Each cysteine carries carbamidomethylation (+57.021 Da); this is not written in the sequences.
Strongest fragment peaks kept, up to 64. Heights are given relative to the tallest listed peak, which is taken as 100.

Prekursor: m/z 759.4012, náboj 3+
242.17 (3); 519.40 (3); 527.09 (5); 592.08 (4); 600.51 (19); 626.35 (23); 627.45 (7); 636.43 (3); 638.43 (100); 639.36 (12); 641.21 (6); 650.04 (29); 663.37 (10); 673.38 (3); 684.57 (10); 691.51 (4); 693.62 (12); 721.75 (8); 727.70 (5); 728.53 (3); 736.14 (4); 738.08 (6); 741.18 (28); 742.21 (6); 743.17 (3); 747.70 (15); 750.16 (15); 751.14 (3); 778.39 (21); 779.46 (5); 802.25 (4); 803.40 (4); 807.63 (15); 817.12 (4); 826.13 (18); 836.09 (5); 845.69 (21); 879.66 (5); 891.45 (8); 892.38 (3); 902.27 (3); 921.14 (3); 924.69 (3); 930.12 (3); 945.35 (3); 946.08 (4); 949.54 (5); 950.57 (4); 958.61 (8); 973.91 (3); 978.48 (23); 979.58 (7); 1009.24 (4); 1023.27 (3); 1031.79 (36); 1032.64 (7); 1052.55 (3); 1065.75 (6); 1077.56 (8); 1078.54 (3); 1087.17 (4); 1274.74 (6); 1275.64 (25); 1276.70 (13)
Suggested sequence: RN(+0.98)GVVVPNSQFVSIDGSTGTLK
Certainty: 0.90
Alternative assignments: n/a
Theoretical neutral mass: 2275.1808 Da | Mass error: +0.4 ppm | Intensity explained: 47% | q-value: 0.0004
Marked peaks: b12^2 at 650.04, b14-H2O^2 at 741.18, y10 at 978.48, b6 at 626.35, y8 at 778.39, b11^2 at 600.51, y16^2 at 826.13, b14^2 at 750.16, b15^2 at 807.63, b13^2 at 693.62, y7 at 663.37, b13-H2O^2 at 684.57, b19^2 at 958.61, y11 at 1077.56, y9 at 891.45, b6 M+1 at 627.45, y10 M+1 at 979.58, b21^2 at 1065.75, b16^2 at 836.09, b17^2 at 879.66, y8 M+1 at 779.46, b20^2 at 1009.24, y9 M+1 at 892.38, b18^2 at 930.12, y11 M+1 at 1078.54, b10 at 1052.55, y2-H2O at 242.17, y5 at 519.40

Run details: This sample is of Magallana gigas origin. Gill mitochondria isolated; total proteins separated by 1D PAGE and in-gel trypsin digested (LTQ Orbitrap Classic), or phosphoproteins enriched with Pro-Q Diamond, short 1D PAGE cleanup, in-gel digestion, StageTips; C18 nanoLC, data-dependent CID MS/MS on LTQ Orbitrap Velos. Experimental condition: material: gill mitochondria; extract: phosphoprotein-enriched mitochondrial proteins. enzyme=trypsin. MS2 resolution: low (0.5 m/z tolerance).